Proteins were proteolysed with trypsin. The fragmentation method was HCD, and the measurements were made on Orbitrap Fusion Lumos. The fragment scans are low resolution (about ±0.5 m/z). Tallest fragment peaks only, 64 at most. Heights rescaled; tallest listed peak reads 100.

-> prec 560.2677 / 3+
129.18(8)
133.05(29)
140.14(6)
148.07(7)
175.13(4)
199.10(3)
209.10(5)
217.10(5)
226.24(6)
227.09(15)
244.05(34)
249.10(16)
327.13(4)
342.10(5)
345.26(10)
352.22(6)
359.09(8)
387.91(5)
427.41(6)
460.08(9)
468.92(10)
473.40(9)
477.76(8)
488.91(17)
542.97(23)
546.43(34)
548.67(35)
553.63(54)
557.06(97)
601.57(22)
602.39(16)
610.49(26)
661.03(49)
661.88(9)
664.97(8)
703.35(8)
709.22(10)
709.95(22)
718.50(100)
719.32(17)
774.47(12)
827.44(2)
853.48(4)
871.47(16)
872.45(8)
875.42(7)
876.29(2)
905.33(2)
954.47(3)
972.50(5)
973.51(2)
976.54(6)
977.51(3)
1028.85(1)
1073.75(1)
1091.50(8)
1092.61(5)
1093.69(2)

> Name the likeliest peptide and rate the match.
DQDTQDTTATEKGLR
Reliability: 99%
Other candidates: -

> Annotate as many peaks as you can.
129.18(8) ?
133.05(29) ?
140.14(6) ?
148.07(7) ?
175.13(4) y1
199.10(3) ?
209.10(5) ?
217.10(5) ?
226.24(6) ?
227.09(15) b2-NH3
244.05(34) b2
249.10(16) ?
327.13(4) ?
342.10(5) b3-NH3
345.26(10) y3
352.22(6) ?
359.09(8) b3
387.91(5) y7^2
427.41(6) ?
460.08(9) b4
468.92(10) ?
473.40(9) y4
477.76(8) ?
488.91(17) y9^2 or b9^2
542.97(23) ?
546.43(34) y10^2
548.67(35) ?
553.63(54) ?
557.06(97) ?
601.57(22) y11-H2O^2
602.39(16) y5
610.49(26) y11^2
661.03(49) y12^2
661.88(9) ?
664.97(8) ?
703.35(8) y6 or b6
709.22(10) ?
709.95(22) ?
718.50(100) y13^2
719.32(17) ?
774.47(12) y7
827.44(2) ?
853.48(4) ?
871.47(16) ?
872.45(8) ?
875.42(7) y8
876.29(2) y8+i
905.33(2) b8
954.47(3) ?
972.50(5) ?
973.51(2) ?
976.54(6) ?
977.51(3) ?
1028.85(1) ?
1073.75(1) ?
1091.50(8) y10
1092.61(5) y10+i
1093.69(2) ?

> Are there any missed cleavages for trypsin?
It contains 1, located after K12.

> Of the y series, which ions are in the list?
y1, y3, y4, y5, y7, y8, y10, y11, y12 and y13.

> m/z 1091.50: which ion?
You are looking at y10 at m/z 1091.50, which corresponds to the last 10 residues (DTTATEKGLR), charge 1+.